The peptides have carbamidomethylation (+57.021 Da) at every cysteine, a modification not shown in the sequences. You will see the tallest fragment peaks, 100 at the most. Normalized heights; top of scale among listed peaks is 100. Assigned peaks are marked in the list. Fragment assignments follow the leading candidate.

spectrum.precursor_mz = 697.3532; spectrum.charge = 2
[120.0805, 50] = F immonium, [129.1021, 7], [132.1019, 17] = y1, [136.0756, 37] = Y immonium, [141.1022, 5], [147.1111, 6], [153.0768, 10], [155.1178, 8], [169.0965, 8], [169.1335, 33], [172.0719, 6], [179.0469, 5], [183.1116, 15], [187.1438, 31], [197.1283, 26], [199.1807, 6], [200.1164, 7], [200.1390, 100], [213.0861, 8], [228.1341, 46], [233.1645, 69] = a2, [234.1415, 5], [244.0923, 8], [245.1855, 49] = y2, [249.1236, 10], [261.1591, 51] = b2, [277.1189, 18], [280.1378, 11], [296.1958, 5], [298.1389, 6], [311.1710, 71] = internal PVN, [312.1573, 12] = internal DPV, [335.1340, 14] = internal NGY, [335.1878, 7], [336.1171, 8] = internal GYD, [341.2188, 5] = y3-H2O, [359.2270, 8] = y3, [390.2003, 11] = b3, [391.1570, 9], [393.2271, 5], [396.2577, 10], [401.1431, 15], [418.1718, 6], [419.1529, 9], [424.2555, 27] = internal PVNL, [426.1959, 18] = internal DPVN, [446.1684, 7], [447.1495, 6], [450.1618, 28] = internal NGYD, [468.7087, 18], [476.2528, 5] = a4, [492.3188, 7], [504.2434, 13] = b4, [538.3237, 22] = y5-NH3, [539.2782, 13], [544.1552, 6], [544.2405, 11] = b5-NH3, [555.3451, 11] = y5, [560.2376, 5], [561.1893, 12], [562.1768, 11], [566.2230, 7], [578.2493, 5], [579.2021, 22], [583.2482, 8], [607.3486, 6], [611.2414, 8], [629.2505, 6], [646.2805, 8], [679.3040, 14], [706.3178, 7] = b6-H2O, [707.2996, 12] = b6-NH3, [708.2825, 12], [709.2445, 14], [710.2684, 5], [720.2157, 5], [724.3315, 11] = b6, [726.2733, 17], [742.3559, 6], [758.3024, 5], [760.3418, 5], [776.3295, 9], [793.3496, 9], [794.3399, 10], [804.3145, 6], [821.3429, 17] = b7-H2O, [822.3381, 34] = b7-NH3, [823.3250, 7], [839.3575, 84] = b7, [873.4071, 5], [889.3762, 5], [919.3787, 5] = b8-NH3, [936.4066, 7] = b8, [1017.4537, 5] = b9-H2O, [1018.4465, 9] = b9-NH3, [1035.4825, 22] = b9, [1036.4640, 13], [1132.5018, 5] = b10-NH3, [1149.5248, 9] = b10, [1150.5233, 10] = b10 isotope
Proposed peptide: IFENGYDPVNLL
Assignment confidence: high
Calculated mass: 1392.6925 Da
Matched intensity: 51%
Backbone bonds with an ion: 9 of 11
Protein: Neutrophil elastase (ELANE, P08246)
Measured neutral mass: 1392.692 Da
Specificity: one end was not made by the enzyme
Stretches of unproven order: I1-F2, G5-Y6

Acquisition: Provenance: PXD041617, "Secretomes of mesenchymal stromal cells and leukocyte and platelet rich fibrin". The sample is from Homo sapiens. Sample details: material: L-PRF conditioned medium; extract: conditioned medium, 3 kDa ultrafiltration. Digestion: trypsin. The fragmentation method was HCD, and the measurements were made on LTQ Orbitrap Elite.